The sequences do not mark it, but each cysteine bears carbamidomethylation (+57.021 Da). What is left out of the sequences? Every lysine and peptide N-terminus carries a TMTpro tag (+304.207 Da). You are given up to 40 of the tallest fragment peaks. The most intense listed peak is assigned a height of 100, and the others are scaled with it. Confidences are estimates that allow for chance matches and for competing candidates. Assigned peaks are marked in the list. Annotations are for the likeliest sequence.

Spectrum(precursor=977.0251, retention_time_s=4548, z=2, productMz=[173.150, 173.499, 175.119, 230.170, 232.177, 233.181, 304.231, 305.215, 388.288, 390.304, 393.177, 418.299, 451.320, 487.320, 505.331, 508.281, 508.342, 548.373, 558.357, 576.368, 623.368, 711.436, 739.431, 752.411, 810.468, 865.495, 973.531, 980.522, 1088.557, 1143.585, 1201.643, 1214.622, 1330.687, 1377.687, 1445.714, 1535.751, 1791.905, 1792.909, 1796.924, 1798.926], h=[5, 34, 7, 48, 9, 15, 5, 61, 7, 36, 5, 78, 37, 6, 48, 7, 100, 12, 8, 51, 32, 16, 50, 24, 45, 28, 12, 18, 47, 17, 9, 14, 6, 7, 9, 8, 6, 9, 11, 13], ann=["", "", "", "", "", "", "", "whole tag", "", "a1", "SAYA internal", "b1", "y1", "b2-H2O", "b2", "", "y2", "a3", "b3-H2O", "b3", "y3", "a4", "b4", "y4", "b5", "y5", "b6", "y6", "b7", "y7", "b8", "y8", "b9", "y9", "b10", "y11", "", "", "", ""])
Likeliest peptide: LSAYAYDIEDGK, 99%
Calculated mass: 1952.0388 Da
Mass error: -1.6 ppm
Explained intensity: 82%
Bonds covered: 11 of 11
Neutral mass: 1952.036 Da

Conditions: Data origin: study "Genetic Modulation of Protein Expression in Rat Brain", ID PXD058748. Sampled organism(s): Rattus norvegicus. The sample: material: whole brain. For digestion, trypsin was used. Instrument and fragmentation method: Orbitrap Fusion, HCD.